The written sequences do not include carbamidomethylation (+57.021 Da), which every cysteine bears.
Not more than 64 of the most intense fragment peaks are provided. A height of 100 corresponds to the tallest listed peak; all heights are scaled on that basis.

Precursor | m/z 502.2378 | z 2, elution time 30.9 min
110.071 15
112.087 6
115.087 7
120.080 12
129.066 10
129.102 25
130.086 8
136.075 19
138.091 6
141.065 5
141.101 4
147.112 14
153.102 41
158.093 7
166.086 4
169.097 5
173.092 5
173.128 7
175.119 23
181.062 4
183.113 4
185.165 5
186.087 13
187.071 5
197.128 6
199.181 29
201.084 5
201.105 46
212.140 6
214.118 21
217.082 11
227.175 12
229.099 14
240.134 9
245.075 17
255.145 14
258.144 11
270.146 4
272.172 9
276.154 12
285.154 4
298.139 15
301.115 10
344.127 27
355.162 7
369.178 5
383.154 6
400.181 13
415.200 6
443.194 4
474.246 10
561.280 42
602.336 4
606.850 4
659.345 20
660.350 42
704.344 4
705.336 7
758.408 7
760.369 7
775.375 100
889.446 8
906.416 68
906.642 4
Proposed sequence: PMDVSAMPR
Confidence in the match: 0.99
Modified residues: none
Theoretical neutral mass: 1002.4627 Da
Precursor mass error: -1.6 ppm
Backbone bonds with an ion: 7 of 8
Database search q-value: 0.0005
Protein's organism: Mus musculus
Observed mass: 1002.461 Da
Peak assignments:
| m/z | ion |
|---|---|
| 112.09 | R-NH3 immonium |
| 158.09 | y1-NH3 |
| 175.12 | y1 |
| 201.11 | a2 |
| 229.10 | b2 |
| 240.13 | internal VSA-H2O |
| 255.15 | y2-NH3 |
| 258.14 | internal VSA |
| 272.17 | y2 |
| 344.13 | b3 |
| 415.20 | a4 |
| 443.19 | b4 |
| 474.25 | y4 |
| 561.28 | y5 |
| 660.35 | y6 |
| 775.38 | y7 |
| 906.42 | y8 |

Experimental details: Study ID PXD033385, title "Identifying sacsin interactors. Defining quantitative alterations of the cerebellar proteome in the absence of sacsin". Organisms in this study: Homo sapiens and Mus musculus. Sample details: strain: C57BL/6; material: cerebellum; genotype: Sacs knockout; extract: whole tissue lysate (8 M urea); method: Orbitrap Exploris 480. Proteins were subjected to digestion with trypsin. Precursors were fragmented using HCD.